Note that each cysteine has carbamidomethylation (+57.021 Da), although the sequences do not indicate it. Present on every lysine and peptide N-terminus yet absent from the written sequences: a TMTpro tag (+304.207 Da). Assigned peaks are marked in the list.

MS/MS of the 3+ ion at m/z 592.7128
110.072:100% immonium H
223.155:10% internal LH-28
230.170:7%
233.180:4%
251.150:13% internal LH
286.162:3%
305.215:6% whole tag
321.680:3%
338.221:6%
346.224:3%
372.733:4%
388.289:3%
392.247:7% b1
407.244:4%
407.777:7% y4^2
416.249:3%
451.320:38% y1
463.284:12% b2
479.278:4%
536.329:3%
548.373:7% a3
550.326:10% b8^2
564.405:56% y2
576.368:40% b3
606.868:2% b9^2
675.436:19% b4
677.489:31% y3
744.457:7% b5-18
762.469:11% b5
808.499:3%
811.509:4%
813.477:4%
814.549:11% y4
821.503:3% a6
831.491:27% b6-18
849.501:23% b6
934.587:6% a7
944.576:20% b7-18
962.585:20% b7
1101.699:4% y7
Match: SALVSSLHLLK, high
Chemical formula: C69[13C]14H144N16[15N]4O21
Precursor error: -0.0 ppm
Bond coverage: 10 of 10
Source protein: Coatomer subunit gamma-1 (COPG1, Q9Y678)
Position in protein: 158-168
Organism: Homo sapiens
Neutral mass: 1775.117 Da
Residues the ladder does not order: none

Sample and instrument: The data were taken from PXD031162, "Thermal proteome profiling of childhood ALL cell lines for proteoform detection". Sample species: Homo sapiens. The sample: material: cells; health: childhood B cell precursor acute lymphoblastic leukemia; extract: soluble protein after heat treatment; fraction: 56. Protein cleavage by trypsin. How were the spectra acquired? On Q Exactive HF, using HCD.